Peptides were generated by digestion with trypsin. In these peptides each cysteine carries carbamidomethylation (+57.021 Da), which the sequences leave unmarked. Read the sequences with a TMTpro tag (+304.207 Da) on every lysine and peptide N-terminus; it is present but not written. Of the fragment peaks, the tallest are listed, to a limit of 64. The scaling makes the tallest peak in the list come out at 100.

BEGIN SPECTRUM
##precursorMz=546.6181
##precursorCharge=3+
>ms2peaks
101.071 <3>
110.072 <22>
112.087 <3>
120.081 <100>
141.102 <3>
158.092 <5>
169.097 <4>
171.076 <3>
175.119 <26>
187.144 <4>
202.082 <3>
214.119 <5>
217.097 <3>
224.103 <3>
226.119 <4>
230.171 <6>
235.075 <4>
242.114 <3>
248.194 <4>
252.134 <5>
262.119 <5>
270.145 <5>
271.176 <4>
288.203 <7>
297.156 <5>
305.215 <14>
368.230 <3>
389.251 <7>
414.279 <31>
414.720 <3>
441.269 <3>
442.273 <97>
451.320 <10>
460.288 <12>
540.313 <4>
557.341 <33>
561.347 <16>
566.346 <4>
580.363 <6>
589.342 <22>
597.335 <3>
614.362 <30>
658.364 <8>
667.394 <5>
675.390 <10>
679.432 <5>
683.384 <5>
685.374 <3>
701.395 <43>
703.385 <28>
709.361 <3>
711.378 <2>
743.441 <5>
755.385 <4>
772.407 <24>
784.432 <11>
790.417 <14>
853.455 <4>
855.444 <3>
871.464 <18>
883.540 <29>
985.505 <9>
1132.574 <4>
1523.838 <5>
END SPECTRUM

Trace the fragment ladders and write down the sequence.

The precursor, m/z 546.6181 with charge state 3+, has neutral mass 1636.832 Da.

y series, C-terminal residue first, counted from water plus a proton (19.018):
y1 175.119: +156.101 = R
y2 288.203: +113.084 = L/I
y3 389.251: +101.048 = T
y4 460.288: +71.037 = A
y5 557.341: +97.053 = P
y6 614.362: +57.021 = G
y7 701.395: +87.033 = S
Last y ion to MH+: 936.44 = a gap of unknown composition

We read the b series from the N-terminus, starting from a proton (1.007):
b1 442.273: +441.266 = H with the terminal +304.21
b2 589.342: +147.069 = F
b3 703.385: +114.043 = N
b4 790.417: +87.032 = S

b 790.417 plus y 701.395 differs from the neutral mass plus two protons by 147.04 = M(+15.99)

HFNSM(+15.99)SGPATLR, calculated mass 1636.832 Da, is the peptide that was matched. Telling L from I takes more than these masses.

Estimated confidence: 0.99
Assigned peaks: 175.119 is y1, 288.203 is y2, 389.251 is y3, 460.288 is y4, 557.341 is y5, 614.362 is y6, 701.395 is y7, 442.273 is b1, 589.342 is b2, 703.385 is b3, 790.417 is b4, 158.092 is y1-NH3, 271.176 is y2-NH3, 540.313 is y5-NH3, 597.335 is y6-NH3, 683.384 is y7-H2O, 784.432 is y8-CH4SO, 871.464 is y9-CH4SO, 985.505 is y10-CH4SO, 1132.574 is y11-CH4SO, 685.374 is b3-H2O, 772.407 is b4-H2O, 414.279 is a1, 561.347 is a2, 675.390 is a3, 141.102 is internal-PA-CO, 169.097 is internal-PA, 202.082 is internal-NS, 224.103 is internal-SGP-H2O, 226.119 is internal-GPA, 235.075 is internal-SM(+15.99), 242.114 is internal-SGP, 252.134 is internal-PAT-H2O, 262.119 is internal-FN, 270.145 is internal-PAT, 110.072 is H immonium, 112.087 is R-NH3 immonium, 120.081 is F immonium, 305.215 is tag ion